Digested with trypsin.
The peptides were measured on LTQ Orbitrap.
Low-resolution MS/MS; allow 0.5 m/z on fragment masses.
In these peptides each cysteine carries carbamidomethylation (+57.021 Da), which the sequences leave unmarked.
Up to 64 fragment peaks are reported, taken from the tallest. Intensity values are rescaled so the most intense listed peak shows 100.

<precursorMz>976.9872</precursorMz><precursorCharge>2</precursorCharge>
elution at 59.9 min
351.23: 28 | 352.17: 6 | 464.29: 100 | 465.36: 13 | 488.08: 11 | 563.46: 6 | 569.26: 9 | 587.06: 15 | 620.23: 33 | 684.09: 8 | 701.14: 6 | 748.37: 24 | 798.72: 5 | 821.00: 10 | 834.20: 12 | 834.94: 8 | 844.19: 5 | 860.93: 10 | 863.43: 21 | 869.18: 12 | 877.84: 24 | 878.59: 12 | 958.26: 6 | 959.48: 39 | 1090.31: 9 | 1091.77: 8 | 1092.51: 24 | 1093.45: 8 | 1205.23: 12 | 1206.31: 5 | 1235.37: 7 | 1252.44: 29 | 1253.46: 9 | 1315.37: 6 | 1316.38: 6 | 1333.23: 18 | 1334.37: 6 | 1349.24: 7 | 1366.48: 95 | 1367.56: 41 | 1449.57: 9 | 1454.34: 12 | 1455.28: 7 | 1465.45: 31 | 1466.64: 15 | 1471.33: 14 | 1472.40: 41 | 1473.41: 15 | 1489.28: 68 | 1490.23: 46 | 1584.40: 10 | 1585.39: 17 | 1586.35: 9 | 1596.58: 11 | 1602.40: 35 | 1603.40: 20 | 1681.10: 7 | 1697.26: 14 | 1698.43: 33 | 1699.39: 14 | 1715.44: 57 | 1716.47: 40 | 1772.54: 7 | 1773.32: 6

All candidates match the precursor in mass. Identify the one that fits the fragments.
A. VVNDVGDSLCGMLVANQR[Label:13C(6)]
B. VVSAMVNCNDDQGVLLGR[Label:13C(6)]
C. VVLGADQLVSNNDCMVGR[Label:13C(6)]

B, peptide VVSAMVNCNDDQGVLLGR[Label:13C(6)].

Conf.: 99%
Assignments: {"y4+": 464.29, "y12+": 1366.48, "b14+": 1489.28, "b16+": 1715.44, "b14+ isotope": 1490.23, "b14-NH3+": 1472.40, "y12+ isotope": 1367.56, "b16+ isotope": 1716.47, "b15+": 1602.40, "y6+": 620.23, "y13+": 1465.45, "y11+": 1252.44, "y3+": 351.23, "y7+": 748.37, "y16++": 877.84, "y10+": 1092.51, "y8+": 863.43, "b15+ isotope": 1603.40, "b12+": 1333.23, "b15-NH3+": 1585.39, "b6+": 587.06, "b14-NH3+ isotope": 1473.41, "y13+ isotope": 1466.64, "b14-H2O+": 1471.33, "y4+ isotope": 465.36, "y15++": 834.20, "b11+": 1205.23, "y14+": 1596.58, "b5+": 488.08, "b15-H2O+": 1584.40, "y11+ isotope": 1253.46, "b10+": 1090.31, "b15-NH3+ isotope": 1586.35, "b6-H2O+": 569.26, "b7-NH3+": 684.09, "y10+ isotope": 1093.45, "y11-NH3+": 1235.37, "b17+": 1772.54, "b7+": 701.14, "b12+ isotope": 1334.37, "b12-NH3+": 1316.38, "y5+": 563.46, "b12-H2O+": 1315.37, "b9-NH3+": 958.26, "y3+ isotope": 352.17, "y14++": 798.72, "b8-NH3+": 844.19, "b11+ isotope": 1206.31}